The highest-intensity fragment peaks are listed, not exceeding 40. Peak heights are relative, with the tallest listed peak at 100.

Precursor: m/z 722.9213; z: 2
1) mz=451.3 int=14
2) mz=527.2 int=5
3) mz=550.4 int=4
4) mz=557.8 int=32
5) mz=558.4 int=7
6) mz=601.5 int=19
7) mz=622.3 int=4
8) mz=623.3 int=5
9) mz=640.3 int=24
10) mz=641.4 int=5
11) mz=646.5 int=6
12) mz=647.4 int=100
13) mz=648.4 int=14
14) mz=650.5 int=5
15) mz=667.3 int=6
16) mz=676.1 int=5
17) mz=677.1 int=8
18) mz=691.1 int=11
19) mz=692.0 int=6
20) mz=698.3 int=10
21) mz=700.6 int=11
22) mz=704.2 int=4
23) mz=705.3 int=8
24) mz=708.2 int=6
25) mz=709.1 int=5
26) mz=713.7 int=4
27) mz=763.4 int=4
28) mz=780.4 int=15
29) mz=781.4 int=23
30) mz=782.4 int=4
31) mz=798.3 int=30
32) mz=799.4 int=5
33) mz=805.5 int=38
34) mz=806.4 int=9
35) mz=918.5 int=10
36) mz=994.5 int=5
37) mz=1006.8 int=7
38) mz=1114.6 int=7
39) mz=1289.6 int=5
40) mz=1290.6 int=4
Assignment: NESPVISAPVK[+304.2071]
Reliability: confident
Modified residues: a TMTpro tag on K11; Elemental formula: C58[13C]7H110N14[15N]2O20; Theoretical neutral mass: 1443.8258 Da; Error: +1.6 ppm; Share of listed intensity explained: 78%; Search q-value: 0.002; Organism: Homo sapiens
Annotation:
y1	451.3
b5	527.2
y2	550.4
y8++	557.8
y9++	601.5
b6-H2O	622.3
b6-NH3	623.3
b6	640.3
b6 M+1	641.4
y3	647.4
y3 M+1	648.4
y4-H2O	700.6
b8-H2O	780.4
b8-NH3	781.4
b8-NH3 M+1	782.4
b8	798.3
b8 M+1	799.4
y5	805.5
y5 M+1	806.4
y6	918.5
b10	994.5
y8	1114.6

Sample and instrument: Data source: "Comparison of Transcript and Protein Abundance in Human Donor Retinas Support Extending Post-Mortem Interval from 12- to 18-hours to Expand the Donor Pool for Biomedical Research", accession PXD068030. Sample: Homo sapiens. Retina punches were lysed in SDS/TEAB by bead beating and sonication, then S-Trap trypsin digested and TMTpro 16-plex labelled. The mixture was split into 20 online high-pH fractions, then run on low-pH 140-min RP LC on an Orbitrap Eclipse with SPS-MS3. The proteins underwent trypsin digestion. The instrument in this experiment was Orbitrap Eclipse; ions were fragmented by CID. The fragment scans are low resolution (about ±0.5 m/z).